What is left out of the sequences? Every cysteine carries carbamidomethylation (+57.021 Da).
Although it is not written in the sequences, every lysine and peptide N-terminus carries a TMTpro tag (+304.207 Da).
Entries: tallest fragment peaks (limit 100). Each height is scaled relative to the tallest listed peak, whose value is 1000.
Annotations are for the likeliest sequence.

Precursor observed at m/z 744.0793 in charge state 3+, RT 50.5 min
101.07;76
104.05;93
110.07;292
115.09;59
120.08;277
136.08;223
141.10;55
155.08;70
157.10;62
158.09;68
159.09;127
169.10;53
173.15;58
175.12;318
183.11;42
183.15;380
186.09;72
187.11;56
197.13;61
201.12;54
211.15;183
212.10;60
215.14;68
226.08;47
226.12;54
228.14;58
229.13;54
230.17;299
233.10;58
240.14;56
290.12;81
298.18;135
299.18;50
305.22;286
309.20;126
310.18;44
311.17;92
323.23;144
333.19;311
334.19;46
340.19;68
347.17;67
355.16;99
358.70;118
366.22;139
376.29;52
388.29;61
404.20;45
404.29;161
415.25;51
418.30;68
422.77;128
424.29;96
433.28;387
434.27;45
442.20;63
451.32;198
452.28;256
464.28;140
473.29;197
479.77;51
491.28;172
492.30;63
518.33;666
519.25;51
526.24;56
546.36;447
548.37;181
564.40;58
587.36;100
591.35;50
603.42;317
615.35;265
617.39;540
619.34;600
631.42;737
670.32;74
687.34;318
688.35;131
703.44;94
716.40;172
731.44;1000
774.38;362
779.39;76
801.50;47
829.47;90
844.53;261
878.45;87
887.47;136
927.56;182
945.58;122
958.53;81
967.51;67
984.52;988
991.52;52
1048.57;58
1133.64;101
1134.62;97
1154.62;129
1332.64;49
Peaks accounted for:
175.12	y1
333.19	y3
519.25	y5
687.34	y7
774.38	y8
887.47	y9
984.52	y10
1154.62	y12
433.28	b1
546.36	b2
617.39	b3
731.44	b4
844.53	b5
945.58	b6
1133.64	b8
158.09	y1-NH3
229.13	y2-NH3
670.32	y7-NH3
927.56	b6-H2O
703.44	a4
240.14	PAA internal
290.12	TMG internal
298.18	PLS internal
355.16	PAAD internal
442.20	PAADS internal
101.07	immonium Q
104.05	immonium M
305.22	intact tag
Peptide: QLANITMGLPLSPAADSAR (confident, 99%)
PTMs: only the fixed ones
Molecular formula: C90[13C]7H165N25[15N]2O30S
Share of listed intensity explained: 42%
Backbone bonds with an ion: 15 of 18
Source protein: WD repeat-containing protein 7 (Wdr7, Q920I9)
Residues: 1234-1252
Species: Mus musculus
Measured neutral mass: 2229.216 Da

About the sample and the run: Species sampled: Mus musculus. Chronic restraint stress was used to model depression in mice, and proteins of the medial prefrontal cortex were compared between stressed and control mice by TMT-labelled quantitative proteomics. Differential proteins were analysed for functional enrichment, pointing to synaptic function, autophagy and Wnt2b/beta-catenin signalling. Sample details: material: medial prefrontal cortex. The peptides come from proteins digested with trypsin. The measurements were made on Orbitrap Fusion Lumos.